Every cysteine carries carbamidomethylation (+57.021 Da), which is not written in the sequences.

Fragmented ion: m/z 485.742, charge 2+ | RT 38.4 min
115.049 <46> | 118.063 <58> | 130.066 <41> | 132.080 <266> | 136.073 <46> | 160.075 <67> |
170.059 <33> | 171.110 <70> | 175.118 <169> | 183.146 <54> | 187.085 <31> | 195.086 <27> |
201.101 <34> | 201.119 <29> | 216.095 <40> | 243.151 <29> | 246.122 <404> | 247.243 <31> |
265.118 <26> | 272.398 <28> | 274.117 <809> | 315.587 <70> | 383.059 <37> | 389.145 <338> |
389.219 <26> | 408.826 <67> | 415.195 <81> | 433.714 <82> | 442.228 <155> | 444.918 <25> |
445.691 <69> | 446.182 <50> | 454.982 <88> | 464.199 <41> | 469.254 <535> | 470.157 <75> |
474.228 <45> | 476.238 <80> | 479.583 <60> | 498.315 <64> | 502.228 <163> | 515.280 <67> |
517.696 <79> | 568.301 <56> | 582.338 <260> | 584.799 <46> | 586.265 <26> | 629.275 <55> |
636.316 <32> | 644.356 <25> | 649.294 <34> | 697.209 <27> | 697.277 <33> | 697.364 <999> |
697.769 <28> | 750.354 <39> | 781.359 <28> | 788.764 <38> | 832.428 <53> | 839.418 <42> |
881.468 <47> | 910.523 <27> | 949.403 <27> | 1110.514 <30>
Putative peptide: SWDIFFR
Confidence: 99%
Other contenders: -
Modifications: none | Chemical formula: C48H63N11O11 | Monoisotopic mass: 969.4709 Da | Intensity explained: 61% | Protein: 2-oxoglutarate dehydrogenase complex component E1 (OGDH, Q02218) | Location: 75-81 | Species: Homo sapiens | Order not fixed by the main ion series: none
Matched peaks:
115.049 <46> = unassigned | 118.063 <58> = unassigned | 130.066 <41> = unassigned | 132.080 <266> = unassigned | 136.073 <46> = unassigned | 160.075 <67> = unassigned |
170.059 <33> = unassigned | 171.110 <70> = unassigned | 175.118 <169> = y1 | 183.146 <54> = unassigned | 187.085 <31> = unassigned | 195.086 <27> = unassigned |
201.101 <34> = unassigned | 201.119 <29> = unassigned | 216.095 <40> = unassigned | 243.151 <29> = unassigned | 246.122 <404> = a2 | 247.243 <31> = unassigned |
265.118 <26> = unassigned | 272.398 <28> = unassigned | 274.117 <809> = b2 | 315.587 <70> = unassigned | 383.059 <37> = unassigned | 389.145 <338> = b3 |
389.219 <26> = unassigned | 408.826 <67> = unassigned | 415.195 <81> = int WDI | 433.714 <82> = y6-NH3 2+ | 442.228 <155> = y6 2+ | 444.918 <25> = unassigned |
445.691 <69> = unassigned | 446.182 <50> = unassigned | 454.982 <88> = unassigned | 464.199 <41> = unassigned | 469.254 <535> = y3 | 470.157 <75> = unassigned |
474.228 <45> = unassigned | 476.238 <80> = unassigned | 479.583 <60> = unassigned | 498.315 <64> = unassigned | 502.228 <163> = b4 | 515.280 <67> = unassigned |
517.696 <79> = unassigned | 568.301 <56> = unassigned | 582.338 <260> = y4 | 584.799 <46> = unassigned | 586.265 <26> = unassigned | 629.275 <55> = unassigned |
636.316 <32> = unassigned | 644.356 <25> = unassigned | 649.294 <34> = b5 | 697.209 <27> = unassigned | 697.277 <33> = unassigned | 697.364 <999> = y5 |
697.769 <28> = unassigned | 750.354 <39> = unassigned | 781.359 <28> = unassigned | 788.764 <38> = unassigned | 832.428 <53> = unassigned | 839.418 <42> = unassigned |
881.468 <47> = unassigned | 910.523 <27> = unassigned | 949.403 <27> = unassigned | 1110.514 <30> = unassigned

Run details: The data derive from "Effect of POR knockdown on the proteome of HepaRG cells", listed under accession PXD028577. Organism of origin: Homo sapiens. Proteomic effects of CRISPR/Cas9-mediated POR knockdown in the human hepatic cell line HepaRG were studied. Two independent POR knockdown lines were compared with a vector control line using label-free LC-MS/MS, with three biological replicates each. Experimental condition: strain: HepaRG; material: differentiated HepaRG cells; genotype: vector control. For digestion, trypsin was used. Acquisition instrument: 6550 iFunnel Q-TOF LC/MS.